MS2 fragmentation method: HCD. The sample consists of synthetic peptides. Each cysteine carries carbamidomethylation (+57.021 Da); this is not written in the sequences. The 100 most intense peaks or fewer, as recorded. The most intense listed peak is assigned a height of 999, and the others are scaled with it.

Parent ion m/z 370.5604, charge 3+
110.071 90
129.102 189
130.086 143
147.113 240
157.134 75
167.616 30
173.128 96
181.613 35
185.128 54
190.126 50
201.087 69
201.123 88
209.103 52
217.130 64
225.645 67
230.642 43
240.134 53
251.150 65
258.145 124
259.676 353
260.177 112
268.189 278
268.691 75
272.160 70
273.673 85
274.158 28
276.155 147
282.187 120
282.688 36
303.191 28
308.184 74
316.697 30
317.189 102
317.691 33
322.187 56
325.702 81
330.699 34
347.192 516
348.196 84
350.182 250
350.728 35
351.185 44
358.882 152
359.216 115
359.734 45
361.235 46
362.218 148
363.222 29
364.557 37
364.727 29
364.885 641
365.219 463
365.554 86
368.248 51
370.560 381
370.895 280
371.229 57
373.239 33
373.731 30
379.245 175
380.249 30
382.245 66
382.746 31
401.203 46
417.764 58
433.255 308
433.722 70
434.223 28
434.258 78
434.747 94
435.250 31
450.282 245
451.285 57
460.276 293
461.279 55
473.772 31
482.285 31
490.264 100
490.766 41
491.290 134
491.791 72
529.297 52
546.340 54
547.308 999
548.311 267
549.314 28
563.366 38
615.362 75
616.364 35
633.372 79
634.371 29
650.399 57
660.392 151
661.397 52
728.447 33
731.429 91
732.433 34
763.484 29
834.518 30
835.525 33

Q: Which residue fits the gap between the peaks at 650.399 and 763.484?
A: With a residue mass of 113.084, leucine or isoleucine (L/I) matches the gap of 113.085.

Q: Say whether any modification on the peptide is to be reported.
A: No.

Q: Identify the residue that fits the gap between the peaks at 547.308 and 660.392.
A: A gap of 113.084 fits leucine or isoleucine (L/I), residue mass 113.084.

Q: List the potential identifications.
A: KLHALSLAEK
Estimated probability: 99%
Close rivals: n/a

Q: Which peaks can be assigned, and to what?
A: 110.071: H immonium, 129.102: y1-H2O, 130.086: y1-NH3, 147.113: y1, 157.134: int(AL-CO), 173.128: int(LS-CO), 181.613: b3-NH3++, 185.128: int(AL), 190.126: b3++, 201.087: int(AE), 201.123: int(LS), 209.103: int(HA), 217.130: b4-NH3++, 225.645: b4++, 230.642: y4++, 251.150: int(LH), 258.145: y2-H2O, 272.160: int(ALS), 273.673: b5-NH3++, 274.158: y5++, 276.155: y2, 282.187: b5++, 282.688: b5++ M+1, 316.697: b6-H2O++, 317.189: b6-NH3++, 317.691: b6-NH3++ M+1, 322.187: y6-NH3++, 325.702: b6++, 330.699: y6++, 347.192: y3, 348.196: y3 M+1, 361.235: b3-H2O, 362.218: b3-NH3, 363.222: b3-NH3 M+1, 364.557: precursor-H2O+++, 364.885: precursor-NH3+++, 365.219: precursor-NH3+++ M+1, 365.554: precursor-NH3+++ M+2, 370.560: precursor+++, 370.895: precursor+++ M+1, 371.229: precursor+++ M+2, 373.239: b7-H2O++, 373.731: b7-NH3++, 379.245: b3, 380.249: b3 M+1, 382.245: b7++, 382.746: b7++ M+1, 401.203: int(SLAE), 417.764: b8++, 433.255: b4-NH3, 434.258: b4-NH3 M+1, 434.747: y8++, 435.250: y8++ M+1, 450.282: b4, 451.285: b4 M+1, 460.276: y4, 461.279: y4 M+1, 473.772: b9-NH3++, 482.285: b9++, 491.290: y9++, 491.791: y9++ M+1, 529.297: y5-H2O, 546.340: b5-NH3, 547.308: y5, 548.311: y5 M+1, 549.314: y5 M+2, 563.366: b5, 633.372: b6-NH3, 634.371: b6-NH3 M+1, 650.399: b6, 660.392: y6, 661.397: y6 M+1, 731.429: y7, 732.433: y7 M+1, 763.484: b7, 834.518: b8

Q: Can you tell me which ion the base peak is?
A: m/z 547.308 is y5: the last 5 residues (SLAEK), charge 1+.

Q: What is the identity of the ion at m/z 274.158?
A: m/z 274.158 is identified as y5++, representing the last 5 residues (SLAEK), charge 2+.

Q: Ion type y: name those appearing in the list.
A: y1, y2, y3, y4, y5, y6, y7, y8 and y9.